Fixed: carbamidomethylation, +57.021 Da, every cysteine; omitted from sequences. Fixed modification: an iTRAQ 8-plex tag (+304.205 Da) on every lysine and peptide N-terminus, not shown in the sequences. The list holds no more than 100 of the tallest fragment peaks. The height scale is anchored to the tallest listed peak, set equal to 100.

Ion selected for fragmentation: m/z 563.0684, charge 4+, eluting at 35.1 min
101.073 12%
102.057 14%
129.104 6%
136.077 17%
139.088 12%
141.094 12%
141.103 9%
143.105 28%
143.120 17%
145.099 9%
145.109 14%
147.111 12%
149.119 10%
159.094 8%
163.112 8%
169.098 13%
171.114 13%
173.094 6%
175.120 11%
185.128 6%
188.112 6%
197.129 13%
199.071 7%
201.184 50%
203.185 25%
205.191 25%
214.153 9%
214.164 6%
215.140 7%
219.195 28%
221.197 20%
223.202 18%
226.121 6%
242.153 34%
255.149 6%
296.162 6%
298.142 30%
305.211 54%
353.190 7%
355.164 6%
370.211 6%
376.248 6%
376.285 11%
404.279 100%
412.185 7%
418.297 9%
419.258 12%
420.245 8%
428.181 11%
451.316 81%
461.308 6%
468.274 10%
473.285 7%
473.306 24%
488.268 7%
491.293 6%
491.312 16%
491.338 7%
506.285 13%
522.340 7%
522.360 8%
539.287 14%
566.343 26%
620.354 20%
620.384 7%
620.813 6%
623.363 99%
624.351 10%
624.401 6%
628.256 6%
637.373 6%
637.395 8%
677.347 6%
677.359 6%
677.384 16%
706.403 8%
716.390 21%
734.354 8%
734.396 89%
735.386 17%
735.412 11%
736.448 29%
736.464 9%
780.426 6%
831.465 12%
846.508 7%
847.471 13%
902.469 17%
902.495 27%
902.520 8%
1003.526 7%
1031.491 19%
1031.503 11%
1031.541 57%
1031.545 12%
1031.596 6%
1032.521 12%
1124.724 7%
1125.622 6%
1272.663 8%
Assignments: 451.316 -> y1 | 566.343 -> y2 | 623.363 -> y3 | 736.448 -> y4 | 404.279 -> b1 | 491.312 -> b2 | 620.354 -> b3 | 677.384 -> b4 | 734.396 -> b5 | 902.495 -> b7 | 1031.541 -> b8 | 1272.663 -> b11 | 846.508 -> y5-H2O | 847.471 -> y5-NH3 | 473.306 -> b2-H2O | 716.390 -> b5-H2O | 376.285 -> a1 | 706.403 -> a5 | 141.103 -> int(PA-CO) | 169.098 -> int(PA) | 171.114 -> int(GL) | 185.128 -> int(IA) | 305.211 -> cleaved tag
Assignment: VSEGGPAEIAGLQIGDK
ID confidence: 99%
Mods: only the fixed ones
Theoretical neutral mass: 2248.2524 Da
Precursor mass error: -3.5 ppm
Bonds covered: 12 of 16
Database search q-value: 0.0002
From protein: PDZ domain-containing protein (TAX1BP3, A0ABI7ZQM7)

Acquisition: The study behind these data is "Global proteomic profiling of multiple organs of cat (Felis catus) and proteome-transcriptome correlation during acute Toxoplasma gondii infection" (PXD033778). The sample was sourced from Felis catus. Conditions of this sample: time: 7 days post-infection. Cleavage enzyme: trypsin. MS used: TripleTOF 5600.